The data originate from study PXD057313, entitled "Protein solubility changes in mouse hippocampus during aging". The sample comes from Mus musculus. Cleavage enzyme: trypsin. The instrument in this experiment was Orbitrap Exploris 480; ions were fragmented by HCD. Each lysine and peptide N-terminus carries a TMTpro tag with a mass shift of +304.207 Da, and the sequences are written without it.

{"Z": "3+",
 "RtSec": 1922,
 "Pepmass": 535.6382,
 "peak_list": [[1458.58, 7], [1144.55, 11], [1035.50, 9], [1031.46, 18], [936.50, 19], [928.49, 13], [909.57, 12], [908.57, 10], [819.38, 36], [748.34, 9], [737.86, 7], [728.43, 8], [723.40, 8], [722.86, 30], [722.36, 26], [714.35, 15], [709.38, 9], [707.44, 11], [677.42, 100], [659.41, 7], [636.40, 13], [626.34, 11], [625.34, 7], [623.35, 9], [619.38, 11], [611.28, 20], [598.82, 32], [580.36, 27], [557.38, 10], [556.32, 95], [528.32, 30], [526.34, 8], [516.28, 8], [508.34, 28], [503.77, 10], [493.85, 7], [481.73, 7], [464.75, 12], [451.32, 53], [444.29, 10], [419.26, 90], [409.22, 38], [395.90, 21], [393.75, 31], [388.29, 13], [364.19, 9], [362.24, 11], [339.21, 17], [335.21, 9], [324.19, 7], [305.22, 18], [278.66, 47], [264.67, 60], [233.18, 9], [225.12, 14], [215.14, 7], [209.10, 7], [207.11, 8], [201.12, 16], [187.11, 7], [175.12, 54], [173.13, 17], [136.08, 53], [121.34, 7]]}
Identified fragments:
ion	m/z
y1	451.32
y2	580.36
y3	677.42
y3^2	339.21
y6	936.50
b1	419.26
b2	556.32
b2^2	278.66
b3^2	335.21
b6	928.49
b6^2	464.75
y3-18	659.41
a2	528.32
whole tag	305.22
Candidate sequences:
- NHISGDPEK (prob. 0.99)
Modified residues: only the fixed ones
Calculated mass: 1603.8815 Da
Explained intensity: 40%
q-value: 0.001